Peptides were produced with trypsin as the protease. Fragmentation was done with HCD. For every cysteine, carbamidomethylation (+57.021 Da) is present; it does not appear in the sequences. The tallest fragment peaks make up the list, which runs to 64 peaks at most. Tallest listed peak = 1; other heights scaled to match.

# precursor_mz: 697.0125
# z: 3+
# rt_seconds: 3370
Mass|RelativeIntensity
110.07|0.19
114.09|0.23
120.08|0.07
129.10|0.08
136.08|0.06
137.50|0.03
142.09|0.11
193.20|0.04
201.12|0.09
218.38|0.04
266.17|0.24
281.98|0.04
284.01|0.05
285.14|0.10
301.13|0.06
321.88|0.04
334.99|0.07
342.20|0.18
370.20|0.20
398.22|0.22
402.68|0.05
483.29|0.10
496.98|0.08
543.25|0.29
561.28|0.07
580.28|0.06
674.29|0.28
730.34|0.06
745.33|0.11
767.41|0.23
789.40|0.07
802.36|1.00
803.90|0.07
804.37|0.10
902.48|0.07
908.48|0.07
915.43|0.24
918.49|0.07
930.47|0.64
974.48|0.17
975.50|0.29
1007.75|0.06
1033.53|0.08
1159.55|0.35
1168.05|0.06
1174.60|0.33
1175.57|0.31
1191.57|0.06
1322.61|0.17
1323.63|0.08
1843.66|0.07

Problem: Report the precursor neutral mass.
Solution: Take the m/z, subtract 1.00728, multiply what remains by 3, and you get 2088.016 Da.

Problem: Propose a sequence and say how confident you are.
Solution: (ac)-VDIIFHYPFLGAMGDHSK, probability 0.99

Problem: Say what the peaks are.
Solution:
110.07: immonium H
114.09: a1
120.08: immonium F
129.10: y1-H2O
136.08: immonium Y
142.09: b1
285.14: int. FH
301.13: int. HY
342.20: a3
370.20: b3
398.22: int. IFH
483.29: b4
543.25: y5
561.28: int. IFHY
580.28: y11(2+)
674.29: y6
730.34: y13(2+)
745.33: y7
767.41: b6
802.36: y8
902.48: a7
915.43: y9
930.47: b7
974.48: y17(2+)
1159.55: y11
1174.60: b9
1322.61: y12